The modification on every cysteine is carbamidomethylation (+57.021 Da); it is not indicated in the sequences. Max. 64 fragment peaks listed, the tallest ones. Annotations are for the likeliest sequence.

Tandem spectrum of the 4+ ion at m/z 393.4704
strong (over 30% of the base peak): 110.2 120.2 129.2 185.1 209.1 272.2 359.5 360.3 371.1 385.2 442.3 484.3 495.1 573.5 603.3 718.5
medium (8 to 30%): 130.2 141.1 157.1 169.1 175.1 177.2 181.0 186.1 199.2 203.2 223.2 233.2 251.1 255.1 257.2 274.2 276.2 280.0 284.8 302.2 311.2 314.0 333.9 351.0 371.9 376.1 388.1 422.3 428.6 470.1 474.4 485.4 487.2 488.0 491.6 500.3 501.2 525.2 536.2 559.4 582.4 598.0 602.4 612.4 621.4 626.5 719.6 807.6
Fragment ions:
m/z 175.1: y1
m/z 272.2: y2
m/z 371.1: y3
m/z 484.3: y4
m/z 621.4: y5
m/z 718.5: y6
m/z 487.2: y9++
m/z 157.1: y1-H2O
m/z 255.1: y2-NH3
m/z 603.3: y5-H2O
m/z 110.2: imm. H
m/z 120.2: imm. F
m/z 485.4: y4 M+1
Top candidate: ANGFAHALAPHLVPR, 99%
Mods: none; Elemental formula: C72H111N23O17; Calculated monoisotopic mass: 1569.8528 Da; Precursor mass error: -0.2 ppm

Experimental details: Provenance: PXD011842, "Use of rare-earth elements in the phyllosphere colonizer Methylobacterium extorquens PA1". Material from Methylorubrum extorquens PA1 was analysed. Recorded for this sample: strain: PA1; material: bacterial cells. The protein sample was treated with trypsin for digestion. These are HCD spectra acquired on Orbitrap Fusion. Fragments were measured at unit resolution, so match them within 0.5 m/z.